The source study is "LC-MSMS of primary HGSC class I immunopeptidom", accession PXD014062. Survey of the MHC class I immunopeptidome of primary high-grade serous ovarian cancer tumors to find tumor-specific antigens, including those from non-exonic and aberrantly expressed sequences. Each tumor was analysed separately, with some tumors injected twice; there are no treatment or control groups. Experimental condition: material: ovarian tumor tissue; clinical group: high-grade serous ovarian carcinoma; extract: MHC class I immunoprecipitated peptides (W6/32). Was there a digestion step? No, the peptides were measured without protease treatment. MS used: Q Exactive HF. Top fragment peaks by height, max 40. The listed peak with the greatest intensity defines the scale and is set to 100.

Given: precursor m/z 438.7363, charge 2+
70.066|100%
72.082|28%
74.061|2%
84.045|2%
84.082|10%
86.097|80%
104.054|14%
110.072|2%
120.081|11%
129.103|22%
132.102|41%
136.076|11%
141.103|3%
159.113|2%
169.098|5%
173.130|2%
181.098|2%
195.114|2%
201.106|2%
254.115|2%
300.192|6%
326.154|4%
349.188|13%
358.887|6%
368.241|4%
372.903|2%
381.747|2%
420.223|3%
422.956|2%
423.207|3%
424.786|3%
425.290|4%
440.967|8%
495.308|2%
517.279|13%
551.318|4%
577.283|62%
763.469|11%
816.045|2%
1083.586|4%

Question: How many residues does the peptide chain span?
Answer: Length: 9 residues.

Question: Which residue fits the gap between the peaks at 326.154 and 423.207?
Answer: Spacing 97.053 -> proline (P), residue mass 97.053.

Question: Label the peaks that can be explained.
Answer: 70.066 [P immonium], 86.097 [L/I immonium], 577.283 [b6+], 132.102 [y1+], 104.054 [M immonium], 517.279 [int. PPPGPA], 349.188 [int. PPPG], 300.192 [y3+], 169.098 [int. PA], 326.154 [b3+], 551.318 [y6+], 420.223 [int. PPGPA], 423.207 [b4+], 141.103 [int. PA-CO], 195.114 [int. PP], 201.106 [a2+]

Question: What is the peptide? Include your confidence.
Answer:
#1 MPPPPGPAL (95%)

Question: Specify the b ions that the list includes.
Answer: b3, b4 and b6.

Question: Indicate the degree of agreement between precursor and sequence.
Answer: Calculated m/z 438.7360 implies an error of +0.6 ppm.